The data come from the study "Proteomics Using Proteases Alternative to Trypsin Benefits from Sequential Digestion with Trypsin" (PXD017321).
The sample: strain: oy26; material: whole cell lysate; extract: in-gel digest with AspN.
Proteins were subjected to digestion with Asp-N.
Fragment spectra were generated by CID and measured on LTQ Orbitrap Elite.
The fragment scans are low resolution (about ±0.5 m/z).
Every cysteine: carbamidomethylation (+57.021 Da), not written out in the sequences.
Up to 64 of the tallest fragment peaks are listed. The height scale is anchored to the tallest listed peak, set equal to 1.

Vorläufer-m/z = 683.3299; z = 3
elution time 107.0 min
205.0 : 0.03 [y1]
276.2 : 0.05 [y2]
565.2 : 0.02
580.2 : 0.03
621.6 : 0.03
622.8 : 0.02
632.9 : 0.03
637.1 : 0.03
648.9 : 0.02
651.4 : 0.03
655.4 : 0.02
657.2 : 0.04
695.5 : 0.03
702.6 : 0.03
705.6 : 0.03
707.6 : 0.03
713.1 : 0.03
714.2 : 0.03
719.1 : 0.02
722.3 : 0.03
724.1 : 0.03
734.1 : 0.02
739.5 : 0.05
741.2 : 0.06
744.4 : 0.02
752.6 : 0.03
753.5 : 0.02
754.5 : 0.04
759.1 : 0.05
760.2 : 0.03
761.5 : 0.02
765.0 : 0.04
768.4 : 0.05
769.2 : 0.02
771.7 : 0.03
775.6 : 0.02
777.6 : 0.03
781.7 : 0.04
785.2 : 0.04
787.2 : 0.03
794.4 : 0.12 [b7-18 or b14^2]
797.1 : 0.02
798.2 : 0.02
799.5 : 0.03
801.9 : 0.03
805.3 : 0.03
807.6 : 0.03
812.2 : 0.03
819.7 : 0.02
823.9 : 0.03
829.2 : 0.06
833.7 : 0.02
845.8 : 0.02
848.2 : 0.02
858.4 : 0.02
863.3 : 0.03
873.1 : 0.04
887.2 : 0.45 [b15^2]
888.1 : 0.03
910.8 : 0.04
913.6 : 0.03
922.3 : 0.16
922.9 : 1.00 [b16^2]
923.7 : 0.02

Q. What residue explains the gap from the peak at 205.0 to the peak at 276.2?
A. With a residue mass of 71.0, alanine (A) matches the gap of 71.2.

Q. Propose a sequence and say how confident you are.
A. DINKPEDKAFIEDAWAW - confident

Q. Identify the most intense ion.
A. For m/z 922.9, the assignment is b16^2: the first 16 residues (DINKPEDKAFIEDAWA), charge 2+.